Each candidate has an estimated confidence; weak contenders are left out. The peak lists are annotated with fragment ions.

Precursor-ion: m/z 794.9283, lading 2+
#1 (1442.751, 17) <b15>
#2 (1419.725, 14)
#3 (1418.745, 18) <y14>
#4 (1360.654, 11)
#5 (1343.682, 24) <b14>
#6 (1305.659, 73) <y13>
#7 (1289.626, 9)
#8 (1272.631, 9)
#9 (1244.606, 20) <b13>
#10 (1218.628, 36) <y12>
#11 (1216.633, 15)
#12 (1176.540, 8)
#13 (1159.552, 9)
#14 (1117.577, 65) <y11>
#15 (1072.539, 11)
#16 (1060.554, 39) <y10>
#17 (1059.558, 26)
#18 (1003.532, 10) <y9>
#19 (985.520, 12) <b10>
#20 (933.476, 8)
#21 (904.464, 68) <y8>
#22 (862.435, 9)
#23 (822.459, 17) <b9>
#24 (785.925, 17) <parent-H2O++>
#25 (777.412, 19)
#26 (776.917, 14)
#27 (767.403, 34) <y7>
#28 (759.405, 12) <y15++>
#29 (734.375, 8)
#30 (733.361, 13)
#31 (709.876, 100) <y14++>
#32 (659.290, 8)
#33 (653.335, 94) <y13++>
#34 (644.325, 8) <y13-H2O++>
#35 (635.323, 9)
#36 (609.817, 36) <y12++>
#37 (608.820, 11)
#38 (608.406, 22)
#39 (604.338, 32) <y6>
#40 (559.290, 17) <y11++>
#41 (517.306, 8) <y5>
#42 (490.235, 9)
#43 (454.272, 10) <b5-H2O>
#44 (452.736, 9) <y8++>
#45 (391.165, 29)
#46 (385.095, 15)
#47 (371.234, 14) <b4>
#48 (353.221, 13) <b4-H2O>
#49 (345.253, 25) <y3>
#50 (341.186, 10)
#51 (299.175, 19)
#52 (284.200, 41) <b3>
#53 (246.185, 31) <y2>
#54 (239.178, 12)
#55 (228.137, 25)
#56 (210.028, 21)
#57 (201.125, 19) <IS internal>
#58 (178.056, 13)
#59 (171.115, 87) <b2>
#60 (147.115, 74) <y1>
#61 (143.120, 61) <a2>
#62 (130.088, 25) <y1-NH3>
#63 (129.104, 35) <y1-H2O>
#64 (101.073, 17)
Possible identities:
1. AVISTGGVHYSGDVVK (confidence 0.99)
Modifications: none; Elemental formula: C70H113N19O23; Bond coverage: 14 of 15; Measured neutral mass: 1587.842 Da; Order taken from the database: G12-D13

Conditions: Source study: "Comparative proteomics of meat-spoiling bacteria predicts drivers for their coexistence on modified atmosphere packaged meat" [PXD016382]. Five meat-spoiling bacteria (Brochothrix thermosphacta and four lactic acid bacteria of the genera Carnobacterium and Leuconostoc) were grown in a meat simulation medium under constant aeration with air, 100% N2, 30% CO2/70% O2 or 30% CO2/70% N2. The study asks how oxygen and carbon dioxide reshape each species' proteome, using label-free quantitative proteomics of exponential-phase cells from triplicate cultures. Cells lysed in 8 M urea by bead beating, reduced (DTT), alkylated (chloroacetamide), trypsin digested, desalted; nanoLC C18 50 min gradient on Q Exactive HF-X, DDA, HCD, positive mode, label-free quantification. Experimental condition: material: bacterial cells; medium: meat simulation medium; time: exponential growth phase. Digestion of the proteins employed trypsin. Fragmentation was carried out by HCD, with Q Exactive HF-X as the instrument.